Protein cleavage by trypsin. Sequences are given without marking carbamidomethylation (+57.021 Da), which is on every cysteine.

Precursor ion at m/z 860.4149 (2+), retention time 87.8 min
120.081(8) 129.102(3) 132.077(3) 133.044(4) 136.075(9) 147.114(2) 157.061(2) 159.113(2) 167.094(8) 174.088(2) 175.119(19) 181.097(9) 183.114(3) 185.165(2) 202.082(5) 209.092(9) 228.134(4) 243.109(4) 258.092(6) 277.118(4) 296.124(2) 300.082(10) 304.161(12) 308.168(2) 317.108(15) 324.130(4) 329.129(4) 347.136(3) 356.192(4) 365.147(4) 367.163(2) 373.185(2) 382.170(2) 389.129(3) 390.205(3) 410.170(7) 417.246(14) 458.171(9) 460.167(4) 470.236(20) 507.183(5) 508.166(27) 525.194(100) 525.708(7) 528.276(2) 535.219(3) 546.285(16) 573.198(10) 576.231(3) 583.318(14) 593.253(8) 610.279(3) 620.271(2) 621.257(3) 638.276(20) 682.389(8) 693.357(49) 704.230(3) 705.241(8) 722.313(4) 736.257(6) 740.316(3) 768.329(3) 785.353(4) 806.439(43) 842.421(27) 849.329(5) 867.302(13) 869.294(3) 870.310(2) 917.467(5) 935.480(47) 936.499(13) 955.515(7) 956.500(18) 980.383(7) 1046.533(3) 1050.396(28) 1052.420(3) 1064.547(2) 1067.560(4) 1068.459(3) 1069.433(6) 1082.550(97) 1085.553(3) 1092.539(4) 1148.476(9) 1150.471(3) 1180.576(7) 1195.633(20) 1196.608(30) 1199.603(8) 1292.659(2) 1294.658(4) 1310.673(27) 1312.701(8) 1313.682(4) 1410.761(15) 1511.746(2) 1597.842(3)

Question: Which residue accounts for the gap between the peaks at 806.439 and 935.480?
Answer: The gap is 129.041, which matches glutamate (E), residue mass 129.043.

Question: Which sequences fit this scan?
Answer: (pyro)-QPSNDLFEIFEIER (99%)

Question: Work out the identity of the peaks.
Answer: Imm-F = 120.081, SN-CO internal = 174.088, y1+ = 175.119, a2+ = 181.097, SN internal = 202.082, b2+ = 209.092, FE internal = 277.118, b3+ = 296.124, y2+ = 304.161, SND internal = 317.108, a4+ = 382.170, b4+ = 410.170, y3+ = 417.246, b5-H2O+ = 507.183, b5-NH3+ = 508.166, b5+ = 525.194, y4-H2O+ = 528.276, y4+ = 546.285, a6+ = 610.279, b6-H2O+ = 620.271, b6-NH3+ = 621.257, b6+ = 638.276, y5+ = 693.357, b7+ = 785.353, y6+ = 806.439, y7-H2O+ = 917.467, y7+ = 935.480, y8-H2O+ = 1064.547, y8+ = 1082.550, y9+ = 1195.633, y10-H2O+ = 1292.659, y10+ = 1310.673, y12+ = 1511.746

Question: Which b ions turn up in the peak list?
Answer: b2, b3, b4, b5, b6 and b7.

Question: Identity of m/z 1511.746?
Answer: m/z 1511.746 is assigned as y12+, that is, the last 12 residues (SNDLFEIFEIER), charge 1+.